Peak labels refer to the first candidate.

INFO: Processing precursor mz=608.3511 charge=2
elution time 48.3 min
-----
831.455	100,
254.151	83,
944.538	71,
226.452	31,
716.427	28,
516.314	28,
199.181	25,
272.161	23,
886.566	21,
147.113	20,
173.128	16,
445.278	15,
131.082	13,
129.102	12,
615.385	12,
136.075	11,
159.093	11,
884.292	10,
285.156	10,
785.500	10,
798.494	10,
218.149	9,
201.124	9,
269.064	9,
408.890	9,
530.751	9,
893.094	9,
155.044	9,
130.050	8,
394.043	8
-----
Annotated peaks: 147.113 is y1, 218.149 is y2, 445.278 is y4, 516.314 is y5, 615.385 is y6, 716.427 is y7, 831.455 is y8, 944.538 is y9, 272.161 is b3, 129.102 is y1-H2O, 201.124 is y2-NH3, 254.151 is b3-H2O, 131.082 is a2, 285.156 is int. VAN
Suggested sequence: ASIIDTVANLAK
Confidence: 0.99
Competing matches: -
Modified residues: none
Molecular formula: C53H94N14O18
Calculated mass: 1214.6871 Da
Mass error: +0.5 ppm
Explained intensity: 68%
Backbone bonds with an ion: 8 of 11
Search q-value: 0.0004
Order not shown by the fragments: A1-I3, N9-L10

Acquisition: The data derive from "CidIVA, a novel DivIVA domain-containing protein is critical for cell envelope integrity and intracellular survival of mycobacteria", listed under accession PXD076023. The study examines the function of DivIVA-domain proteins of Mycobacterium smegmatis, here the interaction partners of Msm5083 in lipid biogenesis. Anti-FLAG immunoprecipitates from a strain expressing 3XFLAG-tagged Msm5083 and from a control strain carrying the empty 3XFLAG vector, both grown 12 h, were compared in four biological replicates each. Digestion enzyme: trypsin. Data were collected with HCD fragmentation on orbitrap.